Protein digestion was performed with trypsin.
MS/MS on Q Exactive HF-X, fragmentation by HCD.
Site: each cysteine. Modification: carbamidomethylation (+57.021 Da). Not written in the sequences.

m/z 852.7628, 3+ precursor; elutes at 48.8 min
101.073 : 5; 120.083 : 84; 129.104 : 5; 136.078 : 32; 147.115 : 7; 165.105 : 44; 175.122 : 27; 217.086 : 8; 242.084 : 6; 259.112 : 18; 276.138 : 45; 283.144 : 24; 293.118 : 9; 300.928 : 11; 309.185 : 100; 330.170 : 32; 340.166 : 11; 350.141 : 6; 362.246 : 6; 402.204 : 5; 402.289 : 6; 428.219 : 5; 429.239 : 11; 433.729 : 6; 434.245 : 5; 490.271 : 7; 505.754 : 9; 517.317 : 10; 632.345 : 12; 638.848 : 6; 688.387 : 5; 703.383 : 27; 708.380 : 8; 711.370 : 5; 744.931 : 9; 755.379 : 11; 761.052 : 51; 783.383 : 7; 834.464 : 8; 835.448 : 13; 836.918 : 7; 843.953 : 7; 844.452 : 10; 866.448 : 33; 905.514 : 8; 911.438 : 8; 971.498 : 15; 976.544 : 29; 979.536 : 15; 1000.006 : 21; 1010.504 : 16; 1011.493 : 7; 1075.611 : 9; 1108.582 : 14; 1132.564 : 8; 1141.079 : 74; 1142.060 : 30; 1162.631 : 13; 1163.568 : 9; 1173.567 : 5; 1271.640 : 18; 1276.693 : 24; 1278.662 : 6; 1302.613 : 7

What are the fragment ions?
175.122: y1 +R
402.289: y3 +VK
517.317: y4 +D
632.345: y5 +D
703.383: y6 +A
866.448: y7 +Y
433.729: y7++
979.536: y8 +L
490.271: y8++
1108.582: y9 +E
1271.640: y10 +Y
836.918: y14++
971.498: y17++ +PAT
1000.006: y18++ +G
1141.079: y21++ +PGQ
761.052: y21+++
276.138: b2 +FQ
783.383: b8
1132.564: y21-NH3++
259.112: b2-NH3
283.144: internal QPG
293.118: internal YE
340.166: internal PGQG
350.141: internal YAD
402.204: internal TSNV
101.073: Q immonium
120.083: F immonium
136.078: Y immonium

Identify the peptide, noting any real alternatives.
FQPGQGPATTSNVYELYADDVKR
Match probability: 99%
Competing matches: none close
Another precursor seems to contribute: TDLVNSVAEATELSKK (2+), giving y1 147.115, b2 217.086, b3 330.170, y3 362.246, b4 429.239, y9 976.544, y10 1075.611, y12 1276.693